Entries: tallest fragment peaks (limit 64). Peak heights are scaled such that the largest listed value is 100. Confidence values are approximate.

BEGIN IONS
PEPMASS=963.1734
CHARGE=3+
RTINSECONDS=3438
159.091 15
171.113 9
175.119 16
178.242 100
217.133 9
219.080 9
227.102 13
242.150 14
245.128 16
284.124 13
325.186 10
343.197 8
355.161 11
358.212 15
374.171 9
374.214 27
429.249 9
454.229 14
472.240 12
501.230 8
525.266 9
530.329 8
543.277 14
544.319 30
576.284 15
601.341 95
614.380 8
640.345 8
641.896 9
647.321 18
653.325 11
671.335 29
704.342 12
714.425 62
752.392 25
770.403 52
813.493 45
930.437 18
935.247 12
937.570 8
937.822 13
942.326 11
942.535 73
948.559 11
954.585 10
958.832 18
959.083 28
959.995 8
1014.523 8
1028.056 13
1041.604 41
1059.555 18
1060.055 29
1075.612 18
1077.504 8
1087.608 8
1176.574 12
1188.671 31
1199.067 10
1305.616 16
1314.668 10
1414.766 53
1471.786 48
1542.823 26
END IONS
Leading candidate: AVATEAQVPFLAM(+15.99)AGPEFVEVIGGLGAAR 99%
Modified residues: oxidation on M13
Calculated mass: 2886.4950 Da
Error: +1.2 ppm
Explained intensity: 71%
Cleavages seen: 20 of 28
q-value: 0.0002
From protein: Mitochondrial inner membrane m-AAA protease component paraplegin (SPG7, Q9UQ90)
Position in protein: 361-389
Neutral mass: 2886.498 Da
Labelled peaks: 601.341 is y7; 942.535 is y10; 714.425 is y8; 1414.766 is y14; 770.403 is b8; 1471.786 is y15; 813.493 is y9; 1041.604 is y11; 1188.671 is y12; 544.319 is y6; 671.335 is b7; 1060.055 is y21²⁺ M+1; 374.214 is y4; 1542.823 is y16; 752.392 is b8-H2O; 1059.555 is y21²⁺; 647.321 is int(PFLAM(+15.99)A); 245.128 is int(PF); 175.119 is y1; 358.212 is int(PFL); 576.284 is int(PFLAM(+15.99)); 543.277 is b6; 454.229 is b5-H2O; 242.150 is b3; 284.124 is int(GPE); 227.102 is int(PE); 472.240 is b5; 355.161 is int(AGPE); 653.325 is b7-H2O; 325.186 is b4-H2O; 1314.668 is y26-H2O²⁺; 217.133 is int(PF-CO); 171.113 is b2; 374.171 is int(PEF); 429.249 is int(PFLA); 525.266 is b6-H2O; 219.080 is int(AM(+15.99)); 343.197 is b4; 1014.523 is b10

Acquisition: Taxonomy: Homo sapiens. Recorded for this sample: material: post mortem brain cortex. The proteins underwent trypsin digestion. Acquisition: HCD on Orbitrap Fusion Lumos.